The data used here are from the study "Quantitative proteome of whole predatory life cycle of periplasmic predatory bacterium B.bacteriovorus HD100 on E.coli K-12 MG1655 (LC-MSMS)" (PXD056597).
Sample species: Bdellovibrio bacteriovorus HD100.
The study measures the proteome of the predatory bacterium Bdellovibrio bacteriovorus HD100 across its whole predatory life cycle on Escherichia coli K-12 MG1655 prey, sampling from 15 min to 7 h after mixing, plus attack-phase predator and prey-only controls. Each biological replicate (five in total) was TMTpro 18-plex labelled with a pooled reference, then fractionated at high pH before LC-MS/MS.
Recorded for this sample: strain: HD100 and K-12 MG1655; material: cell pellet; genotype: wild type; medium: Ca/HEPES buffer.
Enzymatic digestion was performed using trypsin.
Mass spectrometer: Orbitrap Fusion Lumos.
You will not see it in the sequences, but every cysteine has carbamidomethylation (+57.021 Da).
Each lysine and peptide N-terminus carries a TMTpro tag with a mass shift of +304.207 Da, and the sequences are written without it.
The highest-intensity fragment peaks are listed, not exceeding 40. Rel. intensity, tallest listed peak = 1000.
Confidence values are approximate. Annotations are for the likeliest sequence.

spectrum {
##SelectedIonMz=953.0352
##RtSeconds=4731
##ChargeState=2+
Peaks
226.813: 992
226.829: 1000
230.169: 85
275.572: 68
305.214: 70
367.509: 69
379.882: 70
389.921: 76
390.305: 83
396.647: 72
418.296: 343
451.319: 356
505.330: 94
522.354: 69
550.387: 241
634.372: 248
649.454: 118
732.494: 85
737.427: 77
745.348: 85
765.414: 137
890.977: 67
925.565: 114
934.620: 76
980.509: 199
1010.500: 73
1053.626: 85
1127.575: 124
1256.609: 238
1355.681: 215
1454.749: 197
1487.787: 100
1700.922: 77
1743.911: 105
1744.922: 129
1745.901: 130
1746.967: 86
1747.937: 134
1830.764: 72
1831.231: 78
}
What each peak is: 451.319 y1 | 550.387 y2 | 649.454 y3 | 925.565 y5 | 1053.626 y6 | 418.296 b1 | 505.330 b2 | 634.372 b3 | 765.414 b4 | 980.509 b6 | 1127.575 b7 | 1256.609 b8 | 1355.681 b9 | 1454.749 b10 | 390.305 a1 | 305.214 intact tag
Suggested sequence: LSEMSQFEVVK
How sure: 99%
PTMs: only the fixed ones
Chemical formula: C73[13C]14H143N15[15N]4O25S
Calculated monoisotopic mass: 1904.0574 Da
Precursor error: -0.8 ppm
Backbone bonds with an ion: 10 of 10
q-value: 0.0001
Measured neutral mass: 1904.056 Da
Residues the ladder does not order: none